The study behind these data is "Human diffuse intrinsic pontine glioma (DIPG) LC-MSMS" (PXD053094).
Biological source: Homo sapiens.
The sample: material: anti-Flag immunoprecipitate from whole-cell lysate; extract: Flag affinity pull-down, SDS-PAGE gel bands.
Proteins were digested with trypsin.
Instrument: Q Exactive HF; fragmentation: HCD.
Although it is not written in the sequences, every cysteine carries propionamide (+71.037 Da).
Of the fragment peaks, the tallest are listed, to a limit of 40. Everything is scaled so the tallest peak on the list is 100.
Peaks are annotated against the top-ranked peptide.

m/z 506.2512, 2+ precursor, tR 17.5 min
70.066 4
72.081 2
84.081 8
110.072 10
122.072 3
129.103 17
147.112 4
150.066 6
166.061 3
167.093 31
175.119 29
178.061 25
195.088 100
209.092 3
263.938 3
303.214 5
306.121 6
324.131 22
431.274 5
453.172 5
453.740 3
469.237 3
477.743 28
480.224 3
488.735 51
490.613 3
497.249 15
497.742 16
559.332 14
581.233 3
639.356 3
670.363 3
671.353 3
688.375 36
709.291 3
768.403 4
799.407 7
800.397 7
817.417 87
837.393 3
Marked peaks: 84.081 -> Imm-K-NH3, 110.072 -> Imm-H, 167.093 -> a2, 175.119 -> y1, 195.088 -> b2, 303.214 -> y2, 306.121 -> b3-H2O, 324.131 -> b3, 431.274 -> y3, 453.172 -> b4, 477.743 -> y7++, 497.249 -> precursor-H2O++, 497.742 -> precursor-NH3++, 559.332 -> y4, 581.233 -> b5, 670.363 -> y5-H2O, 671.353 -> y5-NH3, 688.375 -> y5, 709.291 -> b6, 799.407 -> y6-H2O, 800.397 -> y6-NH3, 817.417 -> y6, 837.393 -> b7
Best match: GHEEQQKR (confidence 0.99)
PTMs: none
Chemical formula: C40H66N16O15
Explained intensity: 76%
Cleavages seen: 7 of 7
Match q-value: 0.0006
Taxon: Homo sapiens
Peptide ends: one end was not made by the enzyme
Stretches of unproven order: none